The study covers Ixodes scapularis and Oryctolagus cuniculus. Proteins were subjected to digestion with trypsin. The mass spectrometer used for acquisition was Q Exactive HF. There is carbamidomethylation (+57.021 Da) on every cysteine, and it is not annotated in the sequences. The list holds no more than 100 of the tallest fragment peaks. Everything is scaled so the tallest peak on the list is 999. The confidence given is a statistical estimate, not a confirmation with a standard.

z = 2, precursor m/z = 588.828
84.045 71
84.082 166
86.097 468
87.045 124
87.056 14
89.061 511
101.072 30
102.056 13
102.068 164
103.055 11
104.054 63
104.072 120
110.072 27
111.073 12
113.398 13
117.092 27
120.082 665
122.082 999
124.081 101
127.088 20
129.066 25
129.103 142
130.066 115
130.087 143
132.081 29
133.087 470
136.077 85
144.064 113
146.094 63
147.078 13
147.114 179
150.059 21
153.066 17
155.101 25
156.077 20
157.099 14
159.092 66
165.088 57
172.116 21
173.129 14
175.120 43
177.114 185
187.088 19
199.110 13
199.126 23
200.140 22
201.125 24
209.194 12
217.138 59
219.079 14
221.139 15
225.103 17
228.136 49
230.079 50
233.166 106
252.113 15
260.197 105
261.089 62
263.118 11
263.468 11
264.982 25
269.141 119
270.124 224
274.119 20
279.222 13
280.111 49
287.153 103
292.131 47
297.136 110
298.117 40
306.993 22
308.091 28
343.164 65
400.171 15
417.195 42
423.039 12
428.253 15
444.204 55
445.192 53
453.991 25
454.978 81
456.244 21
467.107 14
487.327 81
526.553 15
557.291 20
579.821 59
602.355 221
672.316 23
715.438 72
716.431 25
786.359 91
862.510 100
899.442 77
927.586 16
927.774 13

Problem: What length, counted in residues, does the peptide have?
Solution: The peptide has 9 residues.

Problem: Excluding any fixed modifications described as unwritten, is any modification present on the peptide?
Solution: No, there is none to report.

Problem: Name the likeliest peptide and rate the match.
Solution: QWFIDNIIK
Certainty: 99%
Alternative assignments: -

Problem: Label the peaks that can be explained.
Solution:
immonium Q-NH3: 84.045
immonium K-NH3: 84.082
immonium L/I: 86.097
immonium N: 87.056
a1+: 101.072
immonium F: 120.082
y1-H2O+: 129.103
y1-NH3+: 130.087
y1+: 147.114
immonium W: 159.092
y2+: 260.197
a2+: 287.153
b2-H2O+: 297.136
b2-NH3+: 298.117
internal IDN: 343.164
b3-H2O+: 444.204
b3-NH3+: 445.192
y4+: 487.327
b4-H2O+: 557.291
precursor-H2O++: 579.821
y5+: 602.355
b5-H2O+: 672.316
y6+: 715.438
b6-H2O+: 786.359
y7+: 862.510
b7-H2O+: 899.442

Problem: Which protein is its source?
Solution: Palmitoyl-protein thioesterase 1 (8025952, B7P807, Ixodes scapularis), residues 319 to 327.

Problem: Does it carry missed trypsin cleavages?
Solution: The peptide contains none.